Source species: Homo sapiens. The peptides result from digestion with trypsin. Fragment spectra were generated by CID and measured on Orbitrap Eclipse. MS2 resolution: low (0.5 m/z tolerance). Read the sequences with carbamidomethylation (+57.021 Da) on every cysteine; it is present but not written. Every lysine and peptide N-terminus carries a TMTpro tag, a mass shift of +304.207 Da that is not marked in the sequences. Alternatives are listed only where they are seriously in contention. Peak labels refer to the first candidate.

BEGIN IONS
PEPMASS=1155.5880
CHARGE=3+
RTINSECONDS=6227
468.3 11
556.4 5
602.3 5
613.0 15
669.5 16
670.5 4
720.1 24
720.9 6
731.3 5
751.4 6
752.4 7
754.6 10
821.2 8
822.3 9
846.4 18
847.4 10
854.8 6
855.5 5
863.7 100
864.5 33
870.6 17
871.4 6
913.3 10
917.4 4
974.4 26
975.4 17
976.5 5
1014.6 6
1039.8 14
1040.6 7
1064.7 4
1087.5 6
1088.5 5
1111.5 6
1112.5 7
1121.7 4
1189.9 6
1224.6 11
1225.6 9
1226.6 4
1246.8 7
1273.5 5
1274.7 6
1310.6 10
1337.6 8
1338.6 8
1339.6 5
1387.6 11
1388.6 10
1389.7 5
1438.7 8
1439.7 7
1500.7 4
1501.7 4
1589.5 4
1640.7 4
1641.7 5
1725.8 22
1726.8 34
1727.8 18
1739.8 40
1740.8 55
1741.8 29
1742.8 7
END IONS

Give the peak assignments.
{"602.3": "y5", "731.3": "y6", "846.4": "y7", "917.4": "y8", "974.4": "y9", "1087.5": "y10", "1273.5": "y12", "1387.6": "y13", "1500.7": "y14", "1725.8": "y16", "863.7": "y16(2+)", "913.3": "y17(2+)", "1064.7": "y20(2+)", "468.3": "b1", "751.4": "b4", "822.3": "b5", "1111.5": "b7", "1224.6": "b8", "613.0": "b8(2+)", "1337.6": "b9", "669.5": "b9(2+)", "1438.7": "b10", "720.1": "b10(2+)", "1640.7": "b12", "1739.8": "b13", "870.6": "b13(2+)", "1039.8": "b16(2+)", "1274.7": "b21(2+)", "1310.6": "b22(2+)", "847.4": "y7+i", "975.4": "y9+i", "1088.5": "y10+i", "1225.6": "b8+i", "1338.6": "b9+i", "1388.6": "y13+i", "1439.7": "b10+i", "1501.7": "y14+i", "1641.7": "b12+i"}

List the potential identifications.
YPSVACEILTSDVPQINDALGADESLLNR
Estimated confidence: 0.99

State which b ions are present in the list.
b1, b4, b5, b7, b8, b9, b10, b12, b13, b16, b21 and b22.

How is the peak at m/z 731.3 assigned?
m/z 731.3: y6, the last 6 residues (ESLLNR), charge 1+.